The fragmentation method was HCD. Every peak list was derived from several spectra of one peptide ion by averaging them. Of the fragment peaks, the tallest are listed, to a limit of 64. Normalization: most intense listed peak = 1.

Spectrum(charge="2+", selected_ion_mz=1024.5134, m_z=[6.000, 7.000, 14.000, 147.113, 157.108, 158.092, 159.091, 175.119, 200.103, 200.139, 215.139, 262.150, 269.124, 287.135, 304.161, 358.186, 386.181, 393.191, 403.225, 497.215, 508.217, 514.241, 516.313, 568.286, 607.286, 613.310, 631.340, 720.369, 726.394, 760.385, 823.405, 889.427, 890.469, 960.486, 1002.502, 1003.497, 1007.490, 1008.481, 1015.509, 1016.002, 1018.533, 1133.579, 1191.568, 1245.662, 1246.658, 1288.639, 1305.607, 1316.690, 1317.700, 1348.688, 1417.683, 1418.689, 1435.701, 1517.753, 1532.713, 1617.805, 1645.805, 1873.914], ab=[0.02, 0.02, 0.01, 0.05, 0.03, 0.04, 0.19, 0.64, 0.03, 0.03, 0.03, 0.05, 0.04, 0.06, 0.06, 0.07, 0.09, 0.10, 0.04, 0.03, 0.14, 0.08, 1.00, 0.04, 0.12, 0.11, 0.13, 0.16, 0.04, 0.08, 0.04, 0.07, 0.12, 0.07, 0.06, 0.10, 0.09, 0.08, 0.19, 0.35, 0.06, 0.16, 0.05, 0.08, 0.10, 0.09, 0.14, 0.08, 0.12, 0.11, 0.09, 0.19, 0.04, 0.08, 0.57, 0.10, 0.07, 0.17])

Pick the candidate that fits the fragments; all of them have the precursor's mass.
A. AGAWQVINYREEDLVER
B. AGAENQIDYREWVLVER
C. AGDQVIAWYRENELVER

Pick A, AGAWQVINYREEDLVER.

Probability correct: 0.99
Annotation:
175.119 → y1+
304.161 → y2+
403.225 → y3+
516.313 → y4+
631.340 → y5+
760.385 → y6+
889.427 → y7+
960.486 → y15++
200.103 → b3+
386.181 → b4+
514.241 → b5+
613.310 → b6+
726.394 → b7+
1003.497 → b9+
1288.639 → b11+
1417.683 → b12+
1532.713 → b13+
1645.805 → b14+
823.405 → b14++
1873.914 → b16+
157.108 → y1-H2O+
158.092 → y1-NH3+
287.135 → y2-NH3+
1191.568 → y9-NH3+
1305.607 → y10-NH3+
1418.689 → y11-NH3+
1517.753 → y12-NH3+
497.215 → b5-NH3+
358.186 → a4+
1617.805 → a14+
1015.509 → precursor-H2O++
1016.002 → precursor-NH3++
159.091 → immonium W